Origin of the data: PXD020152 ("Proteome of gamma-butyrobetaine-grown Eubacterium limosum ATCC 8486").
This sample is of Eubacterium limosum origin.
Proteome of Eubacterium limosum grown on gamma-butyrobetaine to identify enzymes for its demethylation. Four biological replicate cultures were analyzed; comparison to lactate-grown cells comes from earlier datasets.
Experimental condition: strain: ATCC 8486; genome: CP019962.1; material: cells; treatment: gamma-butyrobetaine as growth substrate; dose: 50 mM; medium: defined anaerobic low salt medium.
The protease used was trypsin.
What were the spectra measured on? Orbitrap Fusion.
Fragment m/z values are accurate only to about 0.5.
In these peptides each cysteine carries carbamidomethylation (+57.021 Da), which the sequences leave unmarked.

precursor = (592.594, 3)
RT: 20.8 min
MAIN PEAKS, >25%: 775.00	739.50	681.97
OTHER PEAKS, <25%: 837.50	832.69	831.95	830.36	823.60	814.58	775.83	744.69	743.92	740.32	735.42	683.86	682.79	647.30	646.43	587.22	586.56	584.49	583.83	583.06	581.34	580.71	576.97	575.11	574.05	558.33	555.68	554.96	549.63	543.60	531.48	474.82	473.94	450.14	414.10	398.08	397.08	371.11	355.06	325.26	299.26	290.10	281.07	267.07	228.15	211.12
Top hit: LNADADDDVNAEKDDR, probability 99%
Mods: none; Formula: C69H110N22O33; Intensity explained: 66%; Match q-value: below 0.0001; Precursor neutral mass: 1774.760 Da; Order not shown by the fragments: V9-D14, D15-R16
Peak labels: 775.00 y(14)++ | 681.97 y(12)++ | 739.50 y(13)++ | 646.43 y(11)++ | 831.95 y(15)++ | 228.15 b(2) | 397.08 b(4)-NH3 | 473.94 y(8)++ | 743.92 b(14)++ | 290.10 y(2) | 531.48 y(9)++ | 299.26 b(3) | 211.12 b(2)-NH3 | 414.10 b(4) | 398.08 b(4)-NH3 isotope